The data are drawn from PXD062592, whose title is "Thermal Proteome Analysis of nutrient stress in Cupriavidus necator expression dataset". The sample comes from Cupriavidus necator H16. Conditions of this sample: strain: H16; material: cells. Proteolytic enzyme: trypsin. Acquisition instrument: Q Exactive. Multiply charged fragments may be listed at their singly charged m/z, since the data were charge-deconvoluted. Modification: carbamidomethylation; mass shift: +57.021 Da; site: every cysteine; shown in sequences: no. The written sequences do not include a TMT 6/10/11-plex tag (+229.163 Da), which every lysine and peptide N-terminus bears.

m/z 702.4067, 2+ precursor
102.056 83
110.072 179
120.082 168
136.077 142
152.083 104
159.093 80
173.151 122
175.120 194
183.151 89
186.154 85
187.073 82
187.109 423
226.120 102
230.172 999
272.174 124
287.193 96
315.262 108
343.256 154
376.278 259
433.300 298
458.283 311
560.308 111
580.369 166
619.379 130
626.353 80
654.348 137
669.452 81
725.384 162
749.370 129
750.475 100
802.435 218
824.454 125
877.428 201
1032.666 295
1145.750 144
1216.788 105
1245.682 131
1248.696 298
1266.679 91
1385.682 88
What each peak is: 376.28: y1, 433.30: y2, 580.37: y3, 750.48: y5, 287.19: b1, 654.35: b4, 725.38: b5, 824.45: b6, 626.35: a4, 120.08: imm(F), 136.08: imm(Y), 230.17: whole tag
Suggested sequence: GFGYAVFGK 99%
Calculated monoisotopic mass: 1402.8015 Da
Bond coverage: 6 of 8
Protein: Peptidyl-prolyl cis-trans isomerase (ppiB, Q0KCB2)
Residues: 119-127
Taxon: Cupriavidus necator
Precursor neutral mass: 1402.799 Da
Cleavage: one end was not made by the enzyme